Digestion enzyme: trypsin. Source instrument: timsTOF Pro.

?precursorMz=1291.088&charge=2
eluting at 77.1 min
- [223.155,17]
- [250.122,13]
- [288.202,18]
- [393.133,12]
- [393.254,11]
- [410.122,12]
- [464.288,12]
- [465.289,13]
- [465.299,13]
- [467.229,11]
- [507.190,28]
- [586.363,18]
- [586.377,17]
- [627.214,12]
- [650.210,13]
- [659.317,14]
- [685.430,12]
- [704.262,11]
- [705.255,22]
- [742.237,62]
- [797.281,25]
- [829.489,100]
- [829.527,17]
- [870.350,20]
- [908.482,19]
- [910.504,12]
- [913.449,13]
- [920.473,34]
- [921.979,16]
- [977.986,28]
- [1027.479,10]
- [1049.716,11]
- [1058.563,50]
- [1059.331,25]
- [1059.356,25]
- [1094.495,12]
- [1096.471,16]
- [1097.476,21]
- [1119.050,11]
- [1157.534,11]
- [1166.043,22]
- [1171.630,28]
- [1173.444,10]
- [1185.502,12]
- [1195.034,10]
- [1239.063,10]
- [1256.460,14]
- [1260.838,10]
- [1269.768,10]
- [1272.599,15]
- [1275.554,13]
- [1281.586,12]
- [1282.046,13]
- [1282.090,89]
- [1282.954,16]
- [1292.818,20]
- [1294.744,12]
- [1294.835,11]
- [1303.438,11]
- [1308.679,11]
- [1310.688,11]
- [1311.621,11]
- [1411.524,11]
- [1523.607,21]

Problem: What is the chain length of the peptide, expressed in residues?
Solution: Peptide length = 23 residues.

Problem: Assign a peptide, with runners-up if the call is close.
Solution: YSC[+57.0215]TDDMADLTHLNDGSVLANLR (confidence 99%)

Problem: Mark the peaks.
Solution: 288.202 y2; 586.363 y5; 627.214 b5; 685.430 y6; 742.237 b6; 829.489 y8; 920.473 y17++; 977.986 y18++; 1058.563 y10; 1059.331 b9; 1157.534 y21-NH3++; 1166.043 y21++; 1171.630 y11; 1195.034 b22-H2O++; 1282.090 prec-H2O++; 1308.679 y12; 1523.607 b13

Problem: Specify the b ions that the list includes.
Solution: b5, b6, b9 and b13.

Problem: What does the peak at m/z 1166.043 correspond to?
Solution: mz=1166.043; ion=y21++; description=the last 21 residues (CTDDMADLTHLNDGSVLANLR), charge 2+

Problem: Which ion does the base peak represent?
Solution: m/z 829.489 is labelled y8, which refers to the last 8 residues (GSVLANLR), charge 1+.

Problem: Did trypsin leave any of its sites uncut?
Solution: None present.